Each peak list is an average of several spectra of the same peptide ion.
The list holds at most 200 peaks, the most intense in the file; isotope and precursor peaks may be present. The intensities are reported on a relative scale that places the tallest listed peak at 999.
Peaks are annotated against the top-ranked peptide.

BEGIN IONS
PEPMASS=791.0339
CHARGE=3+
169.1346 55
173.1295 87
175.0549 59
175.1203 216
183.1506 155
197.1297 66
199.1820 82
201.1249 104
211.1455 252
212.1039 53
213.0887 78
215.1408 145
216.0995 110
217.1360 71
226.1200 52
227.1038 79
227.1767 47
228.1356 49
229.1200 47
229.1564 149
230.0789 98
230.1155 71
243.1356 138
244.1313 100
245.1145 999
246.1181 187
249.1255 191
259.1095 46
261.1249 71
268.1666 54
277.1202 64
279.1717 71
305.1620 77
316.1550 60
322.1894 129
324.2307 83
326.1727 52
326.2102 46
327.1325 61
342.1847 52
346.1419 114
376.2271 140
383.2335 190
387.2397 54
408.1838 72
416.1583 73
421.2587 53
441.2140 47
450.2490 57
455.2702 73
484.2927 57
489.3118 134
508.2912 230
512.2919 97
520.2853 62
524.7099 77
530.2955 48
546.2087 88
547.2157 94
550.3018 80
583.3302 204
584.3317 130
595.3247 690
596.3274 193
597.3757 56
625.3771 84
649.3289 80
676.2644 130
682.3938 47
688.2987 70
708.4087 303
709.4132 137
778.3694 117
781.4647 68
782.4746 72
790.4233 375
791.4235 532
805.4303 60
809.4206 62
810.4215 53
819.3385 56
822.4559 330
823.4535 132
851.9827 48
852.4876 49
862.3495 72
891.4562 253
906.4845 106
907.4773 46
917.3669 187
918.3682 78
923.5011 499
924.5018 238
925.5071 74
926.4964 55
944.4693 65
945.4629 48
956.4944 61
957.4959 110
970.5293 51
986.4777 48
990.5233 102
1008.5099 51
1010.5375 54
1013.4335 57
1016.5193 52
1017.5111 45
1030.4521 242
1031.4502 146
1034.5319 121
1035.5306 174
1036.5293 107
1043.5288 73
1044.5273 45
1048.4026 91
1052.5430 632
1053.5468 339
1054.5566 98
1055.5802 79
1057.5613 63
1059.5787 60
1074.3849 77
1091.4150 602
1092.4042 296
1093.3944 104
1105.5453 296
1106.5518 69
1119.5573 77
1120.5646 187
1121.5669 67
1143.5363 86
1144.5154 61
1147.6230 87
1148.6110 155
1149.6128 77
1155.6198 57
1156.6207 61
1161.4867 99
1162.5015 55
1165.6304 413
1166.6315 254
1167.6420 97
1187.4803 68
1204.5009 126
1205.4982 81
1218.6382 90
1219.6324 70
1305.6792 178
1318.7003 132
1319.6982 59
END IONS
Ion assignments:
y1	175.12
y2	322.19
y3	421.26
y4	508.29
y5	595.32
y6	708.41
y7	822.46
y8	923.50
y9	1052.54
y10	1165.63
y2-NH3	305.16
y7-NH3	805.43
y9-H2O	1034.53
y10-H2O	1147.62
y10-NH3	1148.61
y5 iso1	596.33
y6 iso1	709.41
y7 iso1	823.45
y8 iso1	924.50
y8 iso2	925.51
y8 iso3	926.50
y9 iso1	1053.55
y9 iso2	1054.56
y10-NH3 iso1	1149.61
y10 iso1	1166.63
y10 iso2	1167.64
Peptide call: MKDEEW[+44.9851]NDIIETNLSSVFR (prob. 0.99)
Formula: C101H155N27O37S; Calculated mass: 2370.0798 Da; Cleavages seen: 10 of 18; Protein: 3-oxoacyl-[acyl-carrier-protein] reductase FabG (fabG, P0AEK2); Residues whose order the peaks leave open: M1-I9

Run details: Species of origin: Escherichia coli. The spectra were recorded with HCD fragmentation.